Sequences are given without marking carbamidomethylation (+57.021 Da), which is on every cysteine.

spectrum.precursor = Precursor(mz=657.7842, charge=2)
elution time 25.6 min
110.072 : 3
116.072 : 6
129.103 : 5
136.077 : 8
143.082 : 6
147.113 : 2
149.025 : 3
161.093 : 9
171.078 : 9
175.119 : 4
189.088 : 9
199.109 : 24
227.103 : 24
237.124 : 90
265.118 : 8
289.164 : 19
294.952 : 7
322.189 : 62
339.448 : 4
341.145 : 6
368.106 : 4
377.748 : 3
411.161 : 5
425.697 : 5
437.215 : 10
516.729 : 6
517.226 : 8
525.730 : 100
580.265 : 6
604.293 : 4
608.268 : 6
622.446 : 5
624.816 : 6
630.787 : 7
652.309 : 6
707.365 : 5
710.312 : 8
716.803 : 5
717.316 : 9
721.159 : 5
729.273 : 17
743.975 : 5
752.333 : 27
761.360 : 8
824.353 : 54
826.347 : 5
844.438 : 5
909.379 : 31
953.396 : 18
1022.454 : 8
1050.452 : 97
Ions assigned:
136.08: immonium Y
175.12: y1
199.11: int. PE-28
227.10: int. PE
237.12: a2
265.12: b2
322.19: y2
341.15: int. PEN
437.22: y3
516.73: y9-18(2+)
517.23: y9-18(2+) 13C
525.73: y9(2+)
710.31: y6
824.35: y7
953.40: y8
1050.45: y9
Candidate sequences:
  TYPENGTDDFR (confidence 0.99)
Theoretical neutral mass: 1313.5524 Da | Precursor error: +1.1 ppm | Bonds covered: 7 of 10 | From protein: SH3 and cysteine-rich domain-containing protein (STAC, Q99469) | Position in protein: 258-268 | Species: Homo sapiens | Order not fixed by the main ion series: T1-Y2, G6-D8

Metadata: Species: Homo sapiens. Fragmented using HCD.